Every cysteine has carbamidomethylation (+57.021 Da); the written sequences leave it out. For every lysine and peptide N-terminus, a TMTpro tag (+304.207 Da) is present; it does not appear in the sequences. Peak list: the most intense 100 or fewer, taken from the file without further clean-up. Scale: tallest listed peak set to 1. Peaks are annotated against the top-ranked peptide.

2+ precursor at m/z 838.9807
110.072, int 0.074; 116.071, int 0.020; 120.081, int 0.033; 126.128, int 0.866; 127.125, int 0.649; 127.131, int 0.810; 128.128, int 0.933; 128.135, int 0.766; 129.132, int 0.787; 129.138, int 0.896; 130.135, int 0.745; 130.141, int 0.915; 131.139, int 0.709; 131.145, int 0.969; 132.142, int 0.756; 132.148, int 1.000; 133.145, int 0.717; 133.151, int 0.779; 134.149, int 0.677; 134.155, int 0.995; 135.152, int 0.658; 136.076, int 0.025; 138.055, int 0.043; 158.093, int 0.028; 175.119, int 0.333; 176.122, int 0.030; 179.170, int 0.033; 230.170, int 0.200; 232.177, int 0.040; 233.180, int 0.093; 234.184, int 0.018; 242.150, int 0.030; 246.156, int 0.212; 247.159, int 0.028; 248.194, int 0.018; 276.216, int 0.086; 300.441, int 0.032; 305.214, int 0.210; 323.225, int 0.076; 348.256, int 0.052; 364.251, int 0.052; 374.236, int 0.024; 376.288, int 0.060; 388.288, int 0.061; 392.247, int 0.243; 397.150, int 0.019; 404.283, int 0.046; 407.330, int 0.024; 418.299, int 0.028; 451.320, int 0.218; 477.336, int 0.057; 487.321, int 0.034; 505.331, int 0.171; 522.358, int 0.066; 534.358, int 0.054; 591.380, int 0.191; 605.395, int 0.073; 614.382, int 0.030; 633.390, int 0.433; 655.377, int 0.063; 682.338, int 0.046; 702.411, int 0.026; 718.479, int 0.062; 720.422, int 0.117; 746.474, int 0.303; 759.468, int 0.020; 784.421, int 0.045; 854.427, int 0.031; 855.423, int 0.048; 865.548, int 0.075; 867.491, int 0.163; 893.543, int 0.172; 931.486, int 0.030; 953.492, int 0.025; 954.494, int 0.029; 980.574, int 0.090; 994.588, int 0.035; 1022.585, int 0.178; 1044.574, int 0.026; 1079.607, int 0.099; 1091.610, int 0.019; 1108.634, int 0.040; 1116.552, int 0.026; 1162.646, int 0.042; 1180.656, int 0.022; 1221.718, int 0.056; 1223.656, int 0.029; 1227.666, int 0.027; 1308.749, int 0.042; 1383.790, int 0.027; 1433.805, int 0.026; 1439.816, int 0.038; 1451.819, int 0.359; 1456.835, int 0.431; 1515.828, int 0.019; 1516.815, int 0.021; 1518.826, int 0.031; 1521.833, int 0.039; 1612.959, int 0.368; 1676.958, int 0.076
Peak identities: 451.320 y1+ +K; 655.377 y3+ +GM[Oxidation]; 784.421 y4+ +E; 931.486 y5+ +F; 1044.574 y6+ +L; 392.247 b1+ +S; 505.331 b2+ +L; 633.390 b3+ +Q; 746.474 b4+ +L; 893.543 b5+ +F; 1022.585 b6+ +E; 1079.607 b7+ +G; 534.358 y2-CH4SO+; 591.380 y3-CH4SO+; 720.422 y4-CH4SO+; 867.491 y5-CH4SO+; 980.574 y6-CH4SO+; 1108.634 y7-CH4SO+; 1221.718 y8-CH4SO+; 487.321 b2-H2O+; 1162.646 b8-CH4SO+; 364.251 a1+; 477.336 a2+; 605.395 a3+; 718.479 a4+; 865.548 a5+; 994.588 a6+; 1676.958 precursor+; 120.081 imm(F); 305.214 whole tag; 126.128 reporter; 127.125 reporter; 127.131 reporter; 128.128 reporter; 128.135 reporter; 129.132 reporter; 129.138 reporter; 130.135 reporter; 130.141 reporter; 131.139 reporter; 131.145 reporter; 132.142 reporter; 132.148 reporter; 133.145 reporter; 133.151 reporter; 134.149 reporter; 134.155 reporter; 135.152 reporter
Match: SLQLFEGM[Oxidation]K, probability 99%
Molecular formula: C63[13C]14H127N13[15N]4O21S
Monoisotopic mass: 1675.9464 Da
Precursor mass error: +0.3 ppm
Backbone bonds with an ion: 8 of 8
Protein: Branched-chain-amino-acid aminotransferase, mitochondrial (BCAT2, O15382)
Order not shown by the fragments: none

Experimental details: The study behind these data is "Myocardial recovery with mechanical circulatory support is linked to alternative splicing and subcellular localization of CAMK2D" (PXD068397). Sample organism: Homo sapiens. Protease: trypsin. MS/MS acquired on Q Exactive HF-X. Where isotope peaks gave a fragment's charge, it was converted to its singly charged m/z.